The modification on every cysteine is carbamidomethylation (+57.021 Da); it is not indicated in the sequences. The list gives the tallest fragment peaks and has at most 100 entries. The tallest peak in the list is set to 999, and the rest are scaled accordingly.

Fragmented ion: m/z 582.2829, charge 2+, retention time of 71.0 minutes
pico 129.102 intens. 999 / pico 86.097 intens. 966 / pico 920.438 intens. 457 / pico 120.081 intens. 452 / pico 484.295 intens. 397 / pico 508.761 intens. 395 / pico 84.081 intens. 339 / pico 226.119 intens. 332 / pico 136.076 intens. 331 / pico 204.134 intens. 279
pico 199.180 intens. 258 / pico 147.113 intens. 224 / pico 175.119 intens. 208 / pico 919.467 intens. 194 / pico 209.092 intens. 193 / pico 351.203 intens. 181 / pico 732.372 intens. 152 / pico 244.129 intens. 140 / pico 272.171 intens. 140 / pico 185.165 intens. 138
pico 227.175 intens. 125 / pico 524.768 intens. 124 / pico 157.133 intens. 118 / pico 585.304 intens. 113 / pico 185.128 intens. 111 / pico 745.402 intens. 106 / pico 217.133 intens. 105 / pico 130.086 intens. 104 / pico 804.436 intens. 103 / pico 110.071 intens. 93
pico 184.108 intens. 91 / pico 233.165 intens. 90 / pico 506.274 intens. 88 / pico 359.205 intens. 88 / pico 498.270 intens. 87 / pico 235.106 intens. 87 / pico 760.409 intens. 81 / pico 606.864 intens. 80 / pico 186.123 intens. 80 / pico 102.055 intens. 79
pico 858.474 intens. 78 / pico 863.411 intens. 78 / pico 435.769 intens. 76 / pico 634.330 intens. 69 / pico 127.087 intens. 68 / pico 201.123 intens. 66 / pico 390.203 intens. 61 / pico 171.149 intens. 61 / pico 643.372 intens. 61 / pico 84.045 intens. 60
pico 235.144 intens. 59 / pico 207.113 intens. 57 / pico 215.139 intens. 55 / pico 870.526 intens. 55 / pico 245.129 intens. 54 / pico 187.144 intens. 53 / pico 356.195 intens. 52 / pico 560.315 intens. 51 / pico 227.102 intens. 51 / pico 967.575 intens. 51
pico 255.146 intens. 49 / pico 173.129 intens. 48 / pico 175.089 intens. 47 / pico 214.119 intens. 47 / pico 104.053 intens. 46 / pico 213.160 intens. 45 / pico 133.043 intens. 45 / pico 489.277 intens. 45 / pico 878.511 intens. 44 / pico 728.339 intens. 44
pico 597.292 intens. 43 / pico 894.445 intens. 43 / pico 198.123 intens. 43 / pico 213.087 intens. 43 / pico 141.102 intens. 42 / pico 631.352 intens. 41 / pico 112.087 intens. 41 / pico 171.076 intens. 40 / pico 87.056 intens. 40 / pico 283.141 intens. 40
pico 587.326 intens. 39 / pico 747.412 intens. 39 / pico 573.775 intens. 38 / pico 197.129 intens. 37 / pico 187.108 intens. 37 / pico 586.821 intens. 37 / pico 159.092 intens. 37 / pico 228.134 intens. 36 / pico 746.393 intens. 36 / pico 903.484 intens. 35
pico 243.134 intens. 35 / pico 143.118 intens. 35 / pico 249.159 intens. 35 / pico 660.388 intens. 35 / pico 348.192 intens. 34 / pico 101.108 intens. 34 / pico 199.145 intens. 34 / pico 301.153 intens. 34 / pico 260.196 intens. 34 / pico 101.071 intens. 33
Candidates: {"DKGMFSFFGK": "99%"}
Modified residues: none | Chemical formula: C55H78N12O14S | Precursor error: +2.7 ppm | Share of listed intensity explained: 38% | Neutral mass: 1162.551 Da
Peak identities: {"y1-H2O": 129.102, "y8": 920.438, "imm(F)": 120.081, "imm(K-NH3)": 84.081, "b2-H2O": 226.119, "y2": 204.134, "y1": 147.113, "y3": 351.203, "y6": 732.372, "b2": 244.129, "y9 2+": 524.768, "y5": 585.304, "y1-NH3": 130.086, "y4": 498.270, "y2-H2O": 186.123, "y7": 863.411, "b2-NH3": 227.102, "imm(M)": 104.053, "b3-H2O": 283.141, "y2-NH3": 187.108, "imm(K)": 101.108, "b3": 301.153}

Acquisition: The sample was taken from Nasonia vitripennis. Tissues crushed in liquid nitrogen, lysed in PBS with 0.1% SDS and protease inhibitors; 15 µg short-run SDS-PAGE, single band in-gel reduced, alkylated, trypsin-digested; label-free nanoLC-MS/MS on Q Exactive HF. Enzyme: trypsin. Instrument used: Q Exactive HF.